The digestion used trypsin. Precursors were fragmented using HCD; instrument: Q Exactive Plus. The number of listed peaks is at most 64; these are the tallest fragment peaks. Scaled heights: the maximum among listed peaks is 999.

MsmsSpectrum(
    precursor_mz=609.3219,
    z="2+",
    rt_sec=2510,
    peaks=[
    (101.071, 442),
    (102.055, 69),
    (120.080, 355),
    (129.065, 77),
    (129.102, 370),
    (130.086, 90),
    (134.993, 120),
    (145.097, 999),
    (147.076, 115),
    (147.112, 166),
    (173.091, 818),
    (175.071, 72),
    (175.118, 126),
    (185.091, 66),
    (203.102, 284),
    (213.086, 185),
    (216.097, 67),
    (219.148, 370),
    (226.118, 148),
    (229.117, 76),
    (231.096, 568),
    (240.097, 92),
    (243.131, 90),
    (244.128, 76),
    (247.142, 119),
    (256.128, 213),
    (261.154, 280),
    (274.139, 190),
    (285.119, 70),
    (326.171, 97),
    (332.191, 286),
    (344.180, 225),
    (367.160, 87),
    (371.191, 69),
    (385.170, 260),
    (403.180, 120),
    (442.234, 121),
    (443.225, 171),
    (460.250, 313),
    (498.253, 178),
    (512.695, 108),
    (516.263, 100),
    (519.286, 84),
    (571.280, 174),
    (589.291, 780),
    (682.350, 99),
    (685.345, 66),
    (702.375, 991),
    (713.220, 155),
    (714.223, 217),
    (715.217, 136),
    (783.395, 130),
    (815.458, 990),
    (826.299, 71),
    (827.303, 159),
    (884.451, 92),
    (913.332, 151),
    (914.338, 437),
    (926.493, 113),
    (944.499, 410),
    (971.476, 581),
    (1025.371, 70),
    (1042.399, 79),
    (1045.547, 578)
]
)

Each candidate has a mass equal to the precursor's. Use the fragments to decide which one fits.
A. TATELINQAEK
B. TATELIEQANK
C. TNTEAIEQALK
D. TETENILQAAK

B; TATELIEQANK. Count the b and y ions that match: 10 for A, 13 for B, 2 for C and 2 for D.

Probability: 0.99
Ion assignments: 101.071 imm Q; 102.055 imm E; 129.102 y1-H2O+; 130.086 y1-NH3+; 145.097 a2+; 147.112 y1+; 173.091 b2+; 203.102 int. TE-CO; 213.086 int. TE-H2O; 231.096 int. TE; 243.131 int. EL; 244.128 y2-NH3+; 256.128 b3-H2O+; 261.154 y2+; 274.139 b3+; 326.171 int. TEL-H2O; 332.191 y3+; 344.180 int. TEL; 371.191 int. IEQ; 385.170 b4-H2O+; 403.180 b4+; 443.225 y4-NH3+; 460.250 y4+; 498.253 b5-H2O+; 516.263 b5+; 571.280 y5-H2O+; 589.291 y5+; 685.345 y6-NH3+; 702.375 y6+; 815.458 y7+; 926.493 y8-H2O+; 944.499 y8+; 1045.547 y9+